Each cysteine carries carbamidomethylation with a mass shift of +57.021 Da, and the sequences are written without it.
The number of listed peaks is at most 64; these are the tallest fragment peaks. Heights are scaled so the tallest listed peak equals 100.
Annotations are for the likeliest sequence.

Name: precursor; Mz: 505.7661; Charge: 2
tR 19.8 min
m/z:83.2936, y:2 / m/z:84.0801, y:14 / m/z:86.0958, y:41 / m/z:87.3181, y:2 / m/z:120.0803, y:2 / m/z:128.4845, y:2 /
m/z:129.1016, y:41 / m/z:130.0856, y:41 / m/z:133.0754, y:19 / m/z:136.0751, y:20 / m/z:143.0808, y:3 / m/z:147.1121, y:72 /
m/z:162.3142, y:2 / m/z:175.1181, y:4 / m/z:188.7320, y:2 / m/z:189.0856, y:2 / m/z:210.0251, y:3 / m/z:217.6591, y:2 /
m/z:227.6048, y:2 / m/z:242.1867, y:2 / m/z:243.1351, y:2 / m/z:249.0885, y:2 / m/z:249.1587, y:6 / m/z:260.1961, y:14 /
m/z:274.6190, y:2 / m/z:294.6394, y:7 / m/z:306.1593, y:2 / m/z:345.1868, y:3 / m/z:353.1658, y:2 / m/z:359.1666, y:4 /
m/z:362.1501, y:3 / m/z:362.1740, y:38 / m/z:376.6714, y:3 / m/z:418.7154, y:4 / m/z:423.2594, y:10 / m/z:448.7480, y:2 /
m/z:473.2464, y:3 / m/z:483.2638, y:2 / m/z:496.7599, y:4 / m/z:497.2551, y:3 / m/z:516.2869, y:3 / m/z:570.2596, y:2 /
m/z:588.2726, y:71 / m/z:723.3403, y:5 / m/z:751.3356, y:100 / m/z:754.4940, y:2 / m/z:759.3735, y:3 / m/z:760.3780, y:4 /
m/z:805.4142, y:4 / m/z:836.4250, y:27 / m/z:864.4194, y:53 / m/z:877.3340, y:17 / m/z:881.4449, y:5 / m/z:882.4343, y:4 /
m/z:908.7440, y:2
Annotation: 147.11 y1 +K, 260.20 y2 +I, 423.26 y3 +Y, 189.09 b2 +ST, 345.19 b3 +R, 473.25 b4 +Q, 588.27 b5 +D, 294.64 b5²⁺, 751.34 b6 +Y, 864.42 b7 +I, 129.10 y1-H2O, 130.09 y1-NH3, 242.19 y2-H2O, 805.41 y6-NH3, 570.26 b5-H2O, 723.34 a6, 836.43 a7, 496.76 precursor-H2O²⁺, 497.26 precursor-NH3²⁺, 84.08 Imm-K-NH3, 86.10 Imm-L/I, 136.08 Imm-Y
Possible peptides:
- STRQDYIK (99%)
Modified residues: none
Monoisotopic mass: 1009.5193 Da
Precursor error: -1.6 ppm
Matched intensity: 77%
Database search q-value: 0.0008
Measured neutral mass: 1009.518 Da
Order taken from the database: S1-T2

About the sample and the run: The analysed material came from Prevotella intermedia ATCC 25611 = DSM 20706. The sample: strain: ATCC 25611. Protein cleavage by trypsin. Instrument of acquisition: Orbitrap Fusion Lumos.